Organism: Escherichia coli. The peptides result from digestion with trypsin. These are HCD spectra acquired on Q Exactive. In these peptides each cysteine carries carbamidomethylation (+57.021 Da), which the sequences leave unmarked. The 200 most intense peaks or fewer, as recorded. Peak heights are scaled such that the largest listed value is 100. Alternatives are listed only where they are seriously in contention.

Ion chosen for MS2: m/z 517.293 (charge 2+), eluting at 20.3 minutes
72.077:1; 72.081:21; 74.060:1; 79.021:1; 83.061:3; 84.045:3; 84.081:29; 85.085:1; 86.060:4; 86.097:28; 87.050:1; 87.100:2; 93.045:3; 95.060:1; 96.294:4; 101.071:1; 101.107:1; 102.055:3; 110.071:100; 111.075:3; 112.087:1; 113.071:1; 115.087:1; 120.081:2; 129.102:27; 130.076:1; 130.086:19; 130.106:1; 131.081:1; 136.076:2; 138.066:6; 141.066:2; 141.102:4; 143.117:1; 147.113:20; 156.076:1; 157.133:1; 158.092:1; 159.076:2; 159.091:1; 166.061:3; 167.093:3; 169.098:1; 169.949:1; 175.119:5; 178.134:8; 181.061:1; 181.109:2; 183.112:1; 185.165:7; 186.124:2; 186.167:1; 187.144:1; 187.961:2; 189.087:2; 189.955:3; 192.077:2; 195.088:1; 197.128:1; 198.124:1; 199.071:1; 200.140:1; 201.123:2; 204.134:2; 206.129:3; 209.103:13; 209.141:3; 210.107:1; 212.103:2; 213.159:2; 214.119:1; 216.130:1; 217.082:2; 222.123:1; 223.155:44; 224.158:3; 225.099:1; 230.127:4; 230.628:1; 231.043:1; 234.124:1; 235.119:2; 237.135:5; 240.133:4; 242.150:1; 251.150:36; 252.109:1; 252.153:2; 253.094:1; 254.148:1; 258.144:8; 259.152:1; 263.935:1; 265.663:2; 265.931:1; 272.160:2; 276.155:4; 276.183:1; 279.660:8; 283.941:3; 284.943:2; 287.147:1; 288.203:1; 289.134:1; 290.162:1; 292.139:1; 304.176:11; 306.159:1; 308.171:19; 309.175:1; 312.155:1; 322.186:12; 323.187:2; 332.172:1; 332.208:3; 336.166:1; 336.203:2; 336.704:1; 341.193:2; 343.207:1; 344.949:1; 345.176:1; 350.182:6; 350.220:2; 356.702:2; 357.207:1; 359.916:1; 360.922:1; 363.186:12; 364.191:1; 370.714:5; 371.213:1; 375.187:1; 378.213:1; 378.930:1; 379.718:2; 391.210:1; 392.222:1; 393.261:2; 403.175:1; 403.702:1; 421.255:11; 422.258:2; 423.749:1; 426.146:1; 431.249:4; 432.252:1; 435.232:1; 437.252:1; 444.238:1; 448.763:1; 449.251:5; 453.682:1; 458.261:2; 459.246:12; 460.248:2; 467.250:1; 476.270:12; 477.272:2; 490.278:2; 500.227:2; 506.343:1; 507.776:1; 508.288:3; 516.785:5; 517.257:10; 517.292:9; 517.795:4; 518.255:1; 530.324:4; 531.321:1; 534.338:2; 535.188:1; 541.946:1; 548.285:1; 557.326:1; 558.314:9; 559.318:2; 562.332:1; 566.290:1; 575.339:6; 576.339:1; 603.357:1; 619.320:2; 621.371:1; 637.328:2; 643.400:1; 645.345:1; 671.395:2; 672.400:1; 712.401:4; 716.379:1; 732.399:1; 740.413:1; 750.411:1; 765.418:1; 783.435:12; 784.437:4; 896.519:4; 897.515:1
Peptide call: HLAHVLSEK
Posterior probability: 99%
Mods: none; Formula: C46H76N14O13; Intensity explained: 76%; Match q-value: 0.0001; Neutral mass: 1032.571 Da; Order not shown by the fragments: none
Peak annotations: y1 = 147.113, y2 = 276.155, y3 = 363.186, y4 = 476.270, y5 = 575.339, y6 = 712.401, y6^2 = 356.702, y7 = 783.435, y7^2 = 392.222, y8 = 896.519, y8^2 = 448.763, b2 = 251.150, b3 = 322.186, b4 = 459.246, b4^2 = 230.127, b5 = 558.314, b5^2 = 279.660, b6 = 671.395, b6^2 = 336.203, b7^2 = 379.718, b8^2 = 444.238, y1-H2O = 129.102, y1-NH3 = 130.086, y2-H2O = 258.144, y3-H2O = 345.176, y4-H2O = 458.261, y5-H2O = 557.326, y7-H2O = 765.418, b3-H2O = 304.176, b7-H2O = 740.413, b7-H2O^2 = 370.714, b8-H2O^2 = 435.232, a2 = 223.155, a4 = 431.249, a6 = 643.400, precursor-H2O^2 = 508.288, precursor^2 = 517.292, internal AH-CO = 181.109, internal LS-H2O = 183.112, internal VL-CO = 185.165, internal SE-CO = 189.087, internal SE-H2O = 199.071, internal LS = 201.123, internal AH = 209.103, internal HV-CO = 209.141, internal VL = 213.159, internal SE = 217.082, internal HV = 237.135, internal AHV = 308.171, internal HVL = 350.220, internal LAHV = 421.255, internal HVLS = 437.252, Imm-V = 72.081, Imm-E-H2O = 84.045, Imm-K-NH3 = 84.081, Imm-L/I = 86.097, Imm-K = 101.107, Imm-E = 102.055, Imm-H = 110.071, Imm-K-NH3 iso1 = 85.085, Imm-L/I iso1 = 87.100, Imm-H iso1 = 111.075, y1-H2O iso1 = 130.106, internal VL-CO iso1 = 186.167, internal AH iso1 = 210.107, a2 iso1 = 224.158, b4^2 iso1 = 230.628, b2 iso1 = 252.153, internal AHV iso1 = 309.175, b3 iso1 = 323.187, b6^2 iso1 = 336.704, y6^2 iso1 = 357.207, y3 iso1 = 364.191, b7-H2O^2 iso1 = 371.213, internal LAHV iso1 = 422.258, a4 iso1 = 432.252, b4 iso1 = 460.248, y4 iso1 = 477.272, precursor^2 iso1 = 517.795, b5 iso1 = 559.318, y5 iso1 = 576.339, b6 iso1 = 672.400, y7 iso1 = 784.437, y8 iso1 = 897.515